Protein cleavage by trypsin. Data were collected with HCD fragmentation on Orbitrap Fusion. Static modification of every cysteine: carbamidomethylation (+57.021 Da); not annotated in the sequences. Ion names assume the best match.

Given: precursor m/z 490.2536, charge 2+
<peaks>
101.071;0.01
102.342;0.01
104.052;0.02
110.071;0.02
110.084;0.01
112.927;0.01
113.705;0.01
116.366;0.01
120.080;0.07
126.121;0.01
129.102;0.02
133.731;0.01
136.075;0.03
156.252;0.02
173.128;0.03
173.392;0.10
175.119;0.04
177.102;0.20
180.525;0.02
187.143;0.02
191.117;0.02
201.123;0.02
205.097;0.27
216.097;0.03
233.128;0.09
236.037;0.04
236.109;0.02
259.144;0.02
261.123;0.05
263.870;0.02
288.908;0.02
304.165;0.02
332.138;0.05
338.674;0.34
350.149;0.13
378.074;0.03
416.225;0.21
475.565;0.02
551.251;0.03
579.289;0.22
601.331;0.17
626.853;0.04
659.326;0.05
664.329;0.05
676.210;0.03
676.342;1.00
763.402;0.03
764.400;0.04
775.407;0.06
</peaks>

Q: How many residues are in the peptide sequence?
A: It contains 9 residues.

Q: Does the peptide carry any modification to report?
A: No, there is none to report.

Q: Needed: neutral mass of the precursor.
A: 978.493 Da, calculated as (m/z − 1.00728) × 2.

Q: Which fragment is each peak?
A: 175.119 [y1]; 416.225 [y4]; 579.289 [y5]; 676.342 [y6]; 338.674 [y6(2+)]; 775.407 [y7]; 205.097 [b2]; 304.165 [b3]; 177.102 [a2]; 233.128 [int PY-CO]; 261.123 [int PY]; 120.080 [F immonium]; 136.075 [Y immonium]

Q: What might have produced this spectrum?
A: GFVPYGPSR [firm]